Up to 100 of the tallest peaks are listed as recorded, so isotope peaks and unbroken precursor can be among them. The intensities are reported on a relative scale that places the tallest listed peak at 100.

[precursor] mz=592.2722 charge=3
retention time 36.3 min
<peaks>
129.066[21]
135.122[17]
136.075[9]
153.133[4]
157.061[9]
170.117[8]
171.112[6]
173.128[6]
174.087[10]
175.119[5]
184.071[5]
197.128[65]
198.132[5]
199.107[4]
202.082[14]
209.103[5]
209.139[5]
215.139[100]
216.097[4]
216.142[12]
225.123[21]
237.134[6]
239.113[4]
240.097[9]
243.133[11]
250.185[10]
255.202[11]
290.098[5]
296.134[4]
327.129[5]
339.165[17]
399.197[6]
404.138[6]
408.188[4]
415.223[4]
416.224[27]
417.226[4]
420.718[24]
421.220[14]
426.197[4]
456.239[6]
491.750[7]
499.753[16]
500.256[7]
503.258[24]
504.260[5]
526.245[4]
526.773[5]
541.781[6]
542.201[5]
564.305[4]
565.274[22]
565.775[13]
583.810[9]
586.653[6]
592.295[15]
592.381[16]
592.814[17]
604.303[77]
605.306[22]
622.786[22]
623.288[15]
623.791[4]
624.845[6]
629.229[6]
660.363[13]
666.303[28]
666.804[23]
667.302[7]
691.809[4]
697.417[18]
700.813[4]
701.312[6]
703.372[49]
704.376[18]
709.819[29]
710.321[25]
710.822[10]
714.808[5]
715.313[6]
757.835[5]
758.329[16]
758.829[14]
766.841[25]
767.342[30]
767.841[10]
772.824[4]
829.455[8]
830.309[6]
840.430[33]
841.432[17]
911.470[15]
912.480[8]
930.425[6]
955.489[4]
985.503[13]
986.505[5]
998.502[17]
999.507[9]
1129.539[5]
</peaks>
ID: EINSSDMSAHVTSPSGR [99%]
Mods: none
Chemical formula: C70H115N23O29S
Calculated monoisotopic mass: 1773.7952 Da
Share of listed intensity explained: 70%
Bond coverage: 13 of 16
Source protein: Filamin-B (FLNB, O75369)
Location: 2123-2139
Taxon: Homo sapiens
Order not shown by the fragments: E1-I2, P14-G16
Marked peaks: 175.12 y1 | 416.22 y4 | 503.26 y5 | 604.30 y6 | 703.37 y7 | 840.43 y8 | 420.72 y8++ | 911.47 y9 | 456.24 y9++ | 998.50 y10 | 499.75 y10++ | 1129.54 y11 | 565.27 y11++ | 622.79 y12++ | 666.30 y13++ | 709.82 y14++ | 766.84 y15++ | 243.13 b2 | 399.20 y4-NH3 | 700.81 y14-H2O++ | 701.31 y14-NH3++ | 757.84 y15-H2O++ | 758.33 y15-NH3++ | 225.12 b2-H2O | 339.17 b3-H2O | 426.20 b4-H2O | 215.14 a2 | 174.09 internal NS-CO | 184.07 internal NS-H2O | 202.08 internal NS | 209.10 internal AH | 209.14 internal HV-CO | 237.13 internal HV | 290.10 internal SSD | 296.13 internal SAH | 404.14 internal NSSD | 216.14 a2 isotope | 417.23 y4 isotope | 421.22 y8++ isotope | 500.26 y10++ isotope | 504.26 y5 isotope | 565.78 y11++ isotope | 605.31 y6 isotope | 623.29 y12++ isotope | 623.79 y12++ 2nd isotope | 666.80 y13++ isotope | 667.30 y13++ 2nd isotope | 704.38 y7 isotope | 710.32 y14++ isotope | 710.82 y14++ 2nd isotope | 758.83 y15-NH3++ isotope | 767.34 y15++ isotope | 767.84 y15++ 2nd isotope | 841.43 y8 isotope | 912.48 y9 isotope | 999.51 y10 isotope

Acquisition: Sample source (organism): Homo sapiens. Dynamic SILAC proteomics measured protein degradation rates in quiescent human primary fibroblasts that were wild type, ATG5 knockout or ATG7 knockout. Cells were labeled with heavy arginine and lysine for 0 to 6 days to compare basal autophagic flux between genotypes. Sample conditions: strain: HCA2-hTert; material: primary fibroblasts; genotype: ATG7 knockout; treatment: heavy SILAC labeling (13C6 Arg, 13C6 Lys); time: 2 days of labeling; medium: SILAC MEM with 15% dialyzed FBS; setting: confluent quiescent culture. The peptide ions were fragmented by HCD.